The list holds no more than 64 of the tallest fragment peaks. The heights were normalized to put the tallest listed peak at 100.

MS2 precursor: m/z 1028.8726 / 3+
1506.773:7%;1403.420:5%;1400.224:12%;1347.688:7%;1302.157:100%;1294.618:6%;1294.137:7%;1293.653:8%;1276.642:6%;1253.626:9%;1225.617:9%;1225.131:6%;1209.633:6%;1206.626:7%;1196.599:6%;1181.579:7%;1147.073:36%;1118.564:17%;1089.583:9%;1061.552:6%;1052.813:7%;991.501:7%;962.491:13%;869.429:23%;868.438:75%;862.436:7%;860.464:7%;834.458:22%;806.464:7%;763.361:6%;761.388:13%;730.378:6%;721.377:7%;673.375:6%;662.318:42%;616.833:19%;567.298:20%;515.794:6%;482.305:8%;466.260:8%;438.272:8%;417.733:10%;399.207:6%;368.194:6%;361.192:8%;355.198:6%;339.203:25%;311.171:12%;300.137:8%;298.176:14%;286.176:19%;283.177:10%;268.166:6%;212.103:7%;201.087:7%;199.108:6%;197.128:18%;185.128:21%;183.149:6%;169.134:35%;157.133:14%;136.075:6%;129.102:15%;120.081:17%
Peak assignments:
157.13 a2
185.13 b2
212.10 int(PGG)
268.17 b3-H2O
286.18 b3
298.18 int(TPV)
311.17 int(VPGG)
368.19 int(PGGVG)
482.31 b5
763.36 y7
962.49 y9
1061.55 y10
1118.56 y21(2+)
1147.07 y22(2+)
1196.60 y23(2+)
1225.13 y24(2+)
1253.63 y25(2+)
1276.64 y12
1293.65 y26-NH3(2+)
1302.16 y26(2+)
1347.69 y13
1400.22 y28(2+)
Match: AITPVPGGVGPMTIAMLMANTVKACRQQTGA
Probability correct: 90%
Close rivals: none in contention
Modified residues: none
Error: +6.7 ppm
Matched intensity: 39%
Backbone bonds with an ion: 13 of 30
Source protein: Bifunctional protein FolD (folD, B2UM17)
Residues: 261-291
Protein's organism: Akkermansia muciniphila
Order not shown by the fragments: A1-I2, P4-V5, P11-M18, N20-T21, K23-A24, C25-A31
Likely also present: SAPVATGPVEGAADFILYDSMMVVPGMTEK, 3+, precursor 1028.49. Ions: b4 355.20, y6 662.32, y7 761.39, y8 860.46, y9 991.50

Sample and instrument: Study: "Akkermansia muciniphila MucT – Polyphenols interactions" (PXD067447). Sample source (organism): Akkermansia muciniphila ATCC BAA-835. Sample conditions: strain: MucT (ATCC BAA-835); material: cells; medium: basal medium; treatment: vehicle control; time: 12 h. The digesting enzyme was trypsin. Acquired on Orbitrap Exploris 480 with HCD.